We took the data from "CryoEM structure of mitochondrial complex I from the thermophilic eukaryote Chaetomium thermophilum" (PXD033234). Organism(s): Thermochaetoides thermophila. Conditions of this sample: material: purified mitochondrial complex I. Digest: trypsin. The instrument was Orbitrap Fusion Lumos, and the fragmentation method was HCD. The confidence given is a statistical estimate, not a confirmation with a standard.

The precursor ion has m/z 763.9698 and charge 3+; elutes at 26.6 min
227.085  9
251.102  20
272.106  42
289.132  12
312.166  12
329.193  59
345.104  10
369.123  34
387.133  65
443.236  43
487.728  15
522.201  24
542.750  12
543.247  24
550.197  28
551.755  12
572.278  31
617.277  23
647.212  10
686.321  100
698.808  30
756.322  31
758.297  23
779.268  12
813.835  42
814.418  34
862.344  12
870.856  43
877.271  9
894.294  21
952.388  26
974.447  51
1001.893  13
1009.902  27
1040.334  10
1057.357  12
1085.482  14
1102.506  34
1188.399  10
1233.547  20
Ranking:
1. C(+39.99)KDYNDDYMQC(+57.02)KNENPGR 0.75
2. other 0.25
Neutral mass: 2288.888 Da
Labelled peaks: 272.106: b_2+; 289.132: int. C(+57.02)K; 312.166: y_3-NH3+; 329.193: y_3+; 345.104: int. NDD; 369.123: b_3-H2O+; 387.133: b_3+; 443.236: y_4+; 487.728: y_8++; 522.201: a_4+; 542.750: y_9-H2O++; 543.247: y_9-NH3++; 550.197: b_4+; 551.755: y_9++; 572.278: y_5+; 617.277: y_10++; 647.212: b_5-NH3+; 686.321: y_6+; 698.808: y_11++; 756.322: y_12++; 758.297: prec-NH3+++; 779.268: b_6+; 813.835: y_13++; 814.418: y_7+; 862.344: y_14-NH3++; 870.856: y_14++; 877.271: b_7-NH3+; 894.294: b_7+; 952.388: y_15++; 974.447: y_8+; 1009.902: y_16++; 1040.334: b_8-NH3+; 1057.357: b_8+; 1085.482: y_9-NH3+; 1102.506: y_9+; 1188.399: b_9+; 1233.547: y_10+